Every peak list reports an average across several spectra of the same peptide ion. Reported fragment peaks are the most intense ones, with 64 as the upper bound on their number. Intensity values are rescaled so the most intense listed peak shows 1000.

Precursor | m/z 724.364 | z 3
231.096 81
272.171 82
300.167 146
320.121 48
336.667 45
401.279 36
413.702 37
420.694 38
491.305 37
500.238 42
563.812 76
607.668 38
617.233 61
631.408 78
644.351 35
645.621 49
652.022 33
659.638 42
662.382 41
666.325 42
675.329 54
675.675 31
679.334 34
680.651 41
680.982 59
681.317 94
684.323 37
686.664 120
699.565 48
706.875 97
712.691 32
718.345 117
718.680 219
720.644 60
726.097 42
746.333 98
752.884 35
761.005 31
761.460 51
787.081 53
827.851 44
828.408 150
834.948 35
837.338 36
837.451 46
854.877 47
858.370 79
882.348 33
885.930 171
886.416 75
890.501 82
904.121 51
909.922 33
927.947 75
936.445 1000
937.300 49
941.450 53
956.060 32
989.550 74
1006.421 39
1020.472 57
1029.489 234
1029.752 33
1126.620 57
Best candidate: IWTDEDGVEHVEVNFLIR
Estimated confidence: 0.99
Close rivals: -
Elemental formula: C98H147N25O31 | Calculated monoisotopic mass: 2170.0695 Da | Cleavages seen: 10 of 17 | Order not shown by the fragments: E5-E9, N14-F15, L16-R18
Explained peaks:
231.096 81 = n/a
272.171 82 = a_2
300.167 146 = b_2
320.121 48 = n/a
336.667 45 = n/a
401.279 36 = y_3
413.702 37 = n/a
420.694 38 = n/a
491.305 37 = n/a
500.238 42 = n/a
563.812 76 = y_9(2+)
607.668 38 = n/a
617.233 61 = n/a
631.408 78 = n/a
644.351 35 = n/a
645.621 49 = n/a
652.022 33 = n/a
659.638 42 = n/a
662.382 41 = y_5
666.325 42 = n/a
675.329 54 = n/a
675.675 31 = n/a
679.334 34 = n/a
680.651 41 = n/a
680.982 59 = n/a
681.317 94 = n/a
684.323 37 = n/a
686.664 120 = y_17(3+)
699.565 48 = n/a
706.875 97 = n/a
712.691 32 = n/a
718.345 117 = precursor-H2O(3+)
718.680 219 = precursor-NH3(3+)
720.644 60 = n/a
726.097 42 = n/a
746.333 98 = b_13-H2O(2+)
752.884 35 = n/a
761.005 31 = n/a
761.460 51 = y_6
787.081 53 = n/a
827.851 44 = n/a
828.408 150 = y_14(2+)
834.948 35 = n/a
837.338 36 = n/a
837.451 46 = n/a
854.877 47 = n/a
858.370 79 = n/a
882.348 33 = n/a
885.930 171 = y_15(2+)
886.416 75 = n/a
890.501 82 = y_7
904.121 51 = n/a
909.922 33 = n/a
927.947 75 = y_16-NH3(2+)
936.445 1000 = y_16(2+)
937.300 49 = n/a
941.450 53 = n/a
956.060 32 = n/a
989.550 74 = y_8
1006.421 39 = n/a
1020.472 57 = y_17-H2O(2+)
1029.489 234 = y_17(2+)
1029.752 33 = n/a
1126.620 57 = y_9

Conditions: In terms of species, the sample is from Zea mays. How were the ions fragmented? By CID.